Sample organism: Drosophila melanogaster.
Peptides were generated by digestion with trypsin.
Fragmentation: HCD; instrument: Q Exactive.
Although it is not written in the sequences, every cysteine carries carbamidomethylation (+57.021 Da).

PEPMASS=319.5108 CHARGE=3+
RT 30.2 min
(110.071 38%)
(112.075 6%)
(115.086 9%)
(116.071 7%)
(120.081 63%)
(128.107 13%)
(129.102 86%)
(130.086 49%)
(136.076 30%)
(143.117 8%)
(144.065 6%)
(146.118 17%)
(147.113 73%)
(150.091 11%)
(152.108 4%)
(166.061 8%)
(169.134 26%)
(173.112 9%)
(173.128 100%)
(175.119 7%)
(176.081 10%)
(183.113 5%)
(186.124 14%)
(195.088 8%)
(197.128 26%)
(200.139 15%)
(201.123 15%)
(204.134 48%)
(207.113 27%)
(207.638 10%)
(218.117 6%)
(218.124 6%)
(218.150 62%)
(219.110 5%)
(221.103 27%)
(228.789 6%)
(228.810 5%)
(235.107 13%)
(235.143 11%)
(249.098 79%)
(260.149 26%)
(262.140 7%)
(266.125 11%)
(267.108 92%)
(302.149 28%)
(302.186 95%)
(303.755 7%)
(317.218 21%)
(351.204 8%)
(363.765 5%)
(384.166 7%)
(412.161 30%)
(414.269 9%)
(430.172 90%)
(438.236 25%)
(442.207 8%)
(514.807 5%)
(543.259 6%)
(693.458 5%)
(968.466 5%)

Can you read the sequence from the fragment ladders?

Converting the precursor at m/z 319.5108 (3+) to neutral mass gives 955.511 Da.

y ladder as read from the C-terminus, with water plus a proton (19.018) as the base:
y1 147.113: +128.095 = K
y2 218.150: +71.037 = A
y3 317.218: +99.068 = V
y4 414.269: +97.051 = P
Step from the final y ion to the whole peptide (MH+): 542.25 = an unresolved gap

b series, read from the N-terminus, beginning at a proton (1.007):
b2 267.108: +266.101 = possibly E + H
b3 430.172: +163.064 = Y
b4 543.259: +113.087 = L/I

What the steps support is (266.101 Da)YLPVAK; they leave the rest open. Any L could be I.

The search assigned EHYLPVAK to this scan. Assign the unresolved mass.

Gap 266.101 -> EH (266.102)
Calculated mass 955.513 Da; observed 955.511 Da.

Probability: 99%
Ions assigned:
147.11 y1
218.15 y2
317.22 y3
414.27 y4
207.64 y4++
267.11 b2
430.17 b3
543.26 b4
129.10 y1-H2O
130.09 y1-NH3
200.14 y2-H2O
201.12 y2-NH3
249.10 b2-H2O
412.16 b3-H2O
169.13 int. PV-CO
197.13 int. PV
110.07 H immonium
136.08 Y immonium